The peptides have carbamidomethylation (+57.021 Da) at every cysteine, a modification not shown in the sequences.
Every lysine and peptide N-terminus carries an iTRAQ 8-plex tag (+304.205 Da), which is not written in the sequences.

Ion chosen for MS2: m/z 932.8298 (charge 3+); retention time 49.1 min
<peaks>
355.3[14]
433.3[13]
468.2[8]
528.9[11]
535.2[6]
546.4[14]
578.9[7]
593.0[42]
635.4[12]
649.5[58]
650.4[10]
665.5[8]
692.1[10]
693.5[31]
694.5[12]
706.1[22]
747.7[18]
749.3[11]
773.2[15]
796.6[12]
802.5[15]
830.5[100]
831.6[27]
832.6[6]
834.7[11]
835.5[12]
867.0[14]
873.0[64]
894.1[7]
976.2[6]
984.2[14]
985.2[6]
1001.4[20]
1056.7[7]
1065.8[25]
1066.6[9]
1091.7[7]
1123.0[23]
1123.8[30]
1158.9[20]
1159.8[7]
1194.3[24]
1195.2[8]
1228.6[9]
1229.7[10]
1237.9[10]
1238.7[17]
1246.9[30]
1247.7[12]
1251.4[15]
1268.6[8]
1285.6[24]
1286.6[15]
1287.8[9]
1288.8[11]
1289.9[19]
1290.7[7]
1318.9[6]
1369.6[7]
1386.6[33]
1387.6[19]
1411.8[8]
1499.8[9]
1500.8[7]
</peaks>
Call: QLFHPEQLITGKEDAANNY
Probability correct: 99%
Mods: only the fixed ones
Formula: C111[13C]14H194N32[15N]2O38
Backbone bonds with an ion: 16 of 18
Measured neutral mass: 2795.468 Da
Fragment annotation: 830.5 b4 | 649.5 b8^2 | 593.0 b7^2 | 1386.6 y10 | 693.5 b3 | 831.6 b4 iso1 | 1065.8 b13^2 | 1285.6 y9 | 1194.3 b16^2 | 1123.0 b14^2 | 706.1 b9^2 | 1158.9 b15^2 | 1001.4 b12^2 | 1387.6 y10 iso1 | 747.7 b10-H2O^2 | 802.5 a4 | 1286.6 y9 iso1 | 1251.4 b17^2 | 546.4 b2 | 984.2 y15^2 | 433.3 b1 | 694.5 b3 iso1 | 796.6 b16^3 or y7 | 528.9 b6^2 | 749.3 b14^3 | 834.7 b17^3 | 1228.6 y8 | 1499.8 y11 | 1268.6 y9-NH3 | 665.5 a3 | 1500.8 y11 iso1 | 1369.6 y10-NH3 | 535.2 y5-NH3

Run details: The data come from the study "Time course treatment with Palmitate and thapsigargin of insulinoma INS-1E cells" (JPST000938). The sample under study is from Rattus rattus. Sample details: material: INS-1E insulinoma cells; strain: INS-1E. Proteins were digested with trypsin. Precursors were fragmented using CID; instrument: LTQ Orbitrap Velos. Fragment masses are of low resolution, good to about 0.5 m/z.